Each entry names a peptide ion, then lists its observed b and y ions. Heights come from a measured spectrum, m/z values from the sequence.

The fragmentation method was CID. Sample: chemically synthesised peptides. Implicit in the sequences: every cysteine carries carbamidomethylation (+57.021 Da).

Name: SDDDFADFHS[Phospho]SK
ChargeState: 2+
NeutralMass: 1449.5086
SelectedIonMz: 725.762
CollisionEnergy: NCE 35
msms:
  - [203.066, 2, "b2"]
  - [234.145, 2, "y2"]
  - [318.093, 10, "b3"]
  - [400.652, 13, "y6++"]
  - [401.143, 19, "y3"]
  - [433.120, 36, "b4"]
  - [436.171, 5, "y7++"]
  - [509.705, 14, "y8++"]
  - [525.694, 8, "b9++"]
  - [538.202, 18, "y4"]
  - [567.219, 32, "y9++"]
  - [580.189, 34, "b5"]
  - [609.193, 19, "b10++"]
  - [624.732, 100, "y10++"]
  - [651.226, 36, "b6"]
  - [652.709, 7, "b11++"]
  - [682.246, 20, "y11++"]
  - [685.271, 38, "y5"]
  - [766.253, 33, "b7"]
  - [800.297, 41, "y6"]
  - [871.335, 45, "y7"]
  - [913.321, 14, "b8"]
  - [1018.403, 27, "y8"]
  - [1050.380, 25, "b9"]
  - [1133.430, 4, "y9"]
  - [1217.378, 6, "b10"]
  - [1248.457, 3, "y10"]
  - [1304.410, 4, "b11"]

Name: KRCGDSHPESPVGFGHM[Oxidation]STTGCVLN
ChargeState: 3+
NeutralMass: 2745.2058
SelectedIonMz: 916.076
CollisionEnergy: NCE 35
msms:
  - [421.190, 8, "b7++"]
  - [534.238, 21, "b9++"]
  - [577.754, 12, "b10++"]
  - [617.282, 58, "b5"]
  - [663.313, 4, "y6"]
  - [675.815, 38, "b12++"]
  - [704.314, 12, "b6"]
  - [748.337, 8, "y14++"]
  - [764.361, 4, "y7"]
  - [777.860, 25, "b14++"]
  - [796.863, 8, "y15++"]
  - [806.370, 17, "b15++"]
  - [840.379, 8, "y16++"]
  - [841.373, 75, "b7"]
  - [851.393, 100, "y8"]
  - [874.900, 33, "b16++"]
  - [904.901, 46, "y17++"]
  - [948.417, 17, "b17++"]
  - [953.427, 42, "y18++"]
  - [991.933, 4, "b18++"]
  - [998.428, 4, "y9"]
  - [1042.457, 12, "b19++"]
  - [1065.473, 50, "y20++"]
  - [1067.469, 8, "b9"]
  - [1092.981, 12, "b20++"]
  - [1121.492, 12, "b21++"]
  - [1192.509, 12, "y11"]
  - [1201.507, 21, "b22++"]
  - [1251.553, 96, "b11"]
  - [1307.583, 38, "b24++"]
  - [1396.598, 12, "y13"]

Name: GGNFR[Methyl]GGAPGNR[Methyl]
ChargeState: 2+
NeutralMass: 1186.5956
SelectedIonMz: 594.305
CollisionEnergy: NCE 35
msms:
  - [189.135, 5, "y1"]
  - [229.093, 3, "b3"]
  - [303.178, 2, "y2"]
  - [360.199, 4, "y3"]
  - [366.183, 4, "b8++"]
  - [376.162, 4, "b4"]
  - [406.728, 1, "y8++"]
  - [414.709, 7, "b9++"]
  - [443.220, 1, "b10++"]
  - [457.252, 15, "y4"]
  - [480.262, 3, "y9++"]
  - [500.241, 3, "b11++"]
  - [528.289, 10, "y5"]
  - [537.284, 7, "y10++"]
  - [546.278, 11, "b5"]
  - [585.310, 100, "y6"]
  - [642.332, 32, "y7"]
  - [660.321, 3, "b7"]
  - [731.358, 27, "b8"]
  - [828.411, 5, "b9"]
  - [885.433, 5, "b10"]
  - [999.476, 19, "b11"]

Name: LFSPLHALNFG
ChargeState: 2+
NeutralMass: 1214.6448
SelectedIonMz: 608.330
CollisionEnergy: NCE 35
msms:
  - [223.108, 19, "y2"]
  - [261.160, 31, "b2"]
  - [337.151, 15, "y3"]
  - [348.192, 20, "b3"]
  - [383.716, 1, "b7++"]
  - [434.737, 3, "y8++"]
  - [445.245, 3, "b4"]
  - [450.235, 5, "y4"]
  - [478.253, 15, "y9++"]
  - [497.279, 17, "b9++"]
  - [521.272, 7, "y5"]
  - [551.788, 16, "y10++"]
  - [558.329, 5, "b5"]
  - [570.814, 74, "b10++"]
  - [658.331, 7, "y6"]
  - [695.388, 12, "b6"]
  - [766.425, 10, "b7"]
  - [771.415, 4, "y7"]
  - [868.468, 43, "y8"]
  - [879.509, 44, "b8"]
  - [955.500, 100, "y9"]
  - [993.552, 48, "b9"]
  - [1102.568, 2, "y10"]

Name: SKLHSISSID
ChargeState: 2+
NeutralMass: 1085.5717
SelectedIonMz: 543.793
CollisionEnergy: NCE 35
msms:
  - [216.134, 2, "b2"]
  - [247.129, 6, "y2"]
  - [329.218, 2, "b3"]
  - [334.161, 2, "y3"]
  - [377.216, 1, "b7++"]
  - [421.193, 16, "y4"]
  - [436.230, 3, "y8++"]
  - [466.277, 19, "b4"]
  - [477.274, 100, "b9++"]
  - [500.277, 2, "y9++"]
  - [534.277, 32, "y5"]
  - [553.309, 2, "b5"]
  - [621.309, 6, "y6"]
  - [666.393, 16, "b6"]
  - [753.425, 8, "b7"]
  - [758.368, 6, "y7"]
  - [840.457, 8, "b8"]
  - [871.452, 6, "y8"]
  - [953.541, 3, "b9"]